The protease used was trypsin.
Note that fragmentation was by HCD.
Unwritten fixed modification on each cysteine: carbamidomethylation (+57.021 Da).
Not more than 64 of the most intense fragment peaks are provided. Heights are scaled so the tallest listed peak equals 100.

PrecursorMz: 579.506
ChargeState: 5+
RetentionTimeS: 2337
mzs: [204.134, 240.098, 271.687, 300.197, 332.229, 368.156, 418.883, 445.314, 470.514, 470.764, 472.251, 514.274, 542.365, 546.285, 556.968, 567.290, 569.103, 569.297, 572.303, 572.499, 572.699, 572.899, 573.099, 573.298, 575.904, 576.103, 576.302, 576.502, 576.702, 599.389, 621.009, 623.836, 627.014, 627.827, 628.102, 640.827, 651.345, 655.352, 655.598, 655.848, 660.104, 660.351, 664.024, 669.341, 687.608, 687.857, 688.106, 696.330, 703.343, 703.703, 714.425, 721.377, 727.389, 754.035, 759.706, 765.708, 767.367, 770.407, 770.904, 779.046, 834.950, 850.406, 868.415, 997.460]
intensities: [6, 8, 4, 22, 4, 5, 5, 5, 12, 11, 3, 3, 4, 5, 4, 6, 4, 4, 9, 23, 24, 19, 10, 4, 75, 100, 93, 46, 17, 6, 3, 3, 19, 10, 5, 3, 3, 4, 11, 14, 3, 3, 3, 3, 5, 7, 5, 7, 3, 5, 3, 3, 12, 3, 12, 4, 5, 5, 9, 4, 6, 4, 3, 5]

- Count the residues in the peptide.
  Residues: 27.

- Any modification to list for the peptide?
  No modifications to list.

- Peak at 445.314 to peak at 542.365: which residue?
  Measured gap 97.051 versus residue mass 97.053: a match to proline (P).

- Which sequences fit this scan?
  EQQKAEATEPLKSAKPGQEEDGPLKGK - 0.99

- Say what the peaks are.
  576.10 [precursor-NH3^5], 576.30 [precursor-NH3^5 iso1], 575.90 [precursor-H2O^5], 576.50 [precursor-NH3^5 iso2], 300.20 [y6++], 627.01 [y18+++], 576.70 [precursor-NH3^5 iso3], 727.39 [y14++], 627.83 [y12++], 770.90 [y15++], 240.10 [b2-H2O+], 696.33 [b6-H2O+], 599.39 [y6+], 204.13 [y2+], 567.29 [b5-H2O+], 834.95 [y16++], 997.46 [b9-H2O+], 767.37 [b7-H2O+], 418.88 [y12+++], 368.16 [b3-H2O+], 770.41 [y22+++], 445.31 [y4+], 703.70 [y20+++], 556.97 [y16+++], 332.23 [y3+], 271.69 [y5++], 542.37 [y5+], 765.71 [b21+++], 868.42 [b8-H2O+], 514.27 [y15+++]

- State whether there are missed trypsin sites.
  Missed cleavages: 3; C-terminal to K4, K12 and K25.

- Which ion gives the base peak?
  Assignment for m/z 576.103: precursor-NH3^5, i.e. the whole peptide after loss of ammonia.